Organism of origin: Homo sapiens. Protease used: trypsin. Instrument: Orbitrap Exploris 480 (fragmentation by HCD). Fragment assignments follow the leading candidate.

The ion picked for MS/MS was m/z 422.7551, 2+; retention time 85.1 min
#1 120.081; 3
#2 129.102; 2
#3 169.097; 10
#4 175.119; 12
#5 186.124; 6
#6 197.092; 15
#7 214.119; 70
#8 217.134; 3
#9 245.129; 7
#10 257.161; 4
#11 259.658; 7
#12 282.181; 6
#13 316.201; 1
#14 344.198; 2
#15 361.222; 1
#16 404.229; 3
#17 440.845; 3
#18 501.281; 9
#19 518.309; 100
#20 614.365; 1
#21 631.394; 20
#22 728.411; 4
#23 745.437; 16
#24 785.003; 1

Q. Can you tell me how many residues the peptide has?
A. Number of residues: 7.

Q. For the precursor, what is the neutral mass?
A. 843.496 Da, the result of (m/z minus 1.00728) times 2.

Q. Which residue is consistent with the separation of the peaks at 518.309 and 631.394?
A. The separation is 113.085, consistent with leucine or isoleucine (L/I) at residue mass 113.084.

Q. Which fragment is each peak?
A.
mz,ion
175.12,y(1)
518.31,y(4)
259.66,y(4)++
631.39,y(5)
316.20,y(5)++
745.44,y(6)
214.12,b(2)
257.16,y(2)-NH3
404.23,y(3)-NH3
501.28,y(4)-NH3
614.37,y(5)-NH3
728.41,y(6)-NH3
197.09,b(2)-NH3
186.12,a(2)
217.13,internal PF-CO
245.13,internal PF
344.20,internal PFV
120.08,immonium F

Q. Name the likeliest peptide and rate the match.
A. VNIPFVR
Probability correct: 98%
Alternative assignments: -

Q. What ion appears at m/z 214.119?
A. The peak at m/z 214.119 belongs to b(2), i.e. the first 2 residues (VN), charge 1+.

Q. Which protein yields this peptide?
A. NFX1-type zinc finger-containing protein 1 (ZNFX1, Q9P2E3), residues 1062 to 1068.

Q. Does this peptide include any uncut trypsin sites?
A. None.

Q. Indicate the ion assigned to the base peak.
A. The peak at m/z 518.309 belongs to y(4), i.e. the last 4 residues (PFVR), charge 1+.